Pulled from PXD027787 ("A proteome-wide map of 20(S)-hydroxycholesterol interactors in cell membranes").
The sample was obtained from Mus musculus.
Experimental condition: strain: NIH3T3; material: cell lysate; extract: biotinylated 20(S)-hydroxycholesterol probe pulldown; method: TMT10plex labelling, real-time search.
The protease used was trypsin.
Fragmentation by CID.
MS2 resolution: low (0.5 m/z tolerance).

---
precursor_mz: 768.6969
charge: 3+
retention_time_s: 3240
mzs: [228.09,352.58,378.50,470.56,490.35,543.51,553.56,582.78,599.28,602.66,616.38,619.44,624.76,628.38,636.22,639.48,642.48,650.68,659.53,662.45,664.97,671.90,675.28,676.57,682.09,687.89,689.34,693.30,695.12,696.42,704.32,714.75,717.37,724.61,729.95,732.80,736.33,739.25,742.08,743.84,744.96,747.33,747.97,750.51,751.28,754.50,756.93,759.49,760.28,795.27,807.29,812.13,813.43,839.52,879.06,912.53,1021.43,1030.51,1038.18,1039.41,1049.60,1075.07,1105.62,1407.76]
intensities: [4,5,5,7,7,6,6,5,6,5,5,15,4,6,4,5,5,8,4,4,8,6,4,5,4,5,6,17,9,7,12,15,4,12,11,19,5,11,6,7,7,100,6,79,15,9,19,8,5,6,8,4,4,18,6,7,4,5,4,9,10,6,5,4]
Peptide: (tmt)-M(ox)QAQPPGYHHVADREDHA
Posterior probability: 0.90
Lower-ranked matches: n/a
PTMs: a TMT 6/10/11-plex tag on the N-terminus and oxidation on M1
Formula: C95[13C]4H147N30[15N]O31S
Calculated monoisotopic mass: 2303.0705 Da
Mass error: -0.7 ppm
Cleavages seen: 8 of 17
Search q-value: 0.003
Protein's organism: Mus musculus
Residues the ladder does not order: M1-Q4, P5-G7, Y8-H9, A12-D13, R14-D16
Assignments: 619.44 (b9-H2O^2), 628.38 (b9^2), 675.28 (y11^2), 693.30 (b16^3), 695.12 (y12-H2O^2 or y12-NH3^2), 704.32 (b4), 739.25 (b17^3), 795.27 (y7-H2O), 813.43 (y7), 839.52 (b13^2), 912.53 (y8), 1039.41 (b16^2), 1049.60 (y9)